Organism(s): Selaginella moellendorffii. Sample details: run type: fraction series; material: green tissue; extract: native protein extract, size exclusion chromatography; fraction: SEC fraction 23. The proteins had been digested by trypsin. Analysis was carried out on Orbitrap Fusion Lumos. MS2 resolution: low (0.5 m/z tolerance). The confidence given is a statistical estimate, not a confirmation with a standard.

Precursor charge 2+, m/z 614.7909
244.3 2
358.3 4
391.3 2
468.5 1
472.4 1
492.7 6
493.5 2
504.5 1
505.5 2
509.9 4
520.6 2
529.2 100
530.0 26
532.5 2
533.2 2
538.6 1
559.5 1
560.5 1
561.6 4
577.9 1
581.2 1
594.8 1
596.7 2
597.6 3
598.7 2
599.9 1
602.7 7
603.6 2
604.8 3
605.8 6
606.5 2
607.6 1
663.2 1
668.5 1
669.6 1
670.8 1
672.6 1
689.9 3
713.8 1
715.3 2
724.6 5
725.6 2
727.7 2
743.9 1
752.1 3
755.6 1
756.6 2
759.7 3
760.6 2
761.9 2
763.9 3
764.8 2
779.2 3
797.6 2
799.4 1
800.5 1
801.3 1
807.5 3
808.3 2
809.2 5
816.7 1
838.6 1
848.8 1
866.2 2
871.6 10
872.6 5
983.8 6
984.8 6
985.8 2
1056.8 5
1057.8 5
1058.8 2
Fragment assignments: 391.3 -> y3 +SER; 561.6 -> y5 +GI; 724.6 -> y6 +Y; 871.6 -> y7 +F; 1057.8 -> y8 +W; 529.2 -> y8^2+; 358.3 -> b3 +NGW; 872.6 -> y7 M+1; 1058.8 -> y8 M+1
Sequences that fit:
1) NGWFYGISER, probability 0.98
Mods: none
Molecular formula: C57H77N15O16
Calculated monoisotopic mass: 1227.5673 Da
Precursor error: -0.0 ppm
Bonds covered: 5 of 9
Residues whose order the peaks leave open: N1-G2, G6-I7, S8-R10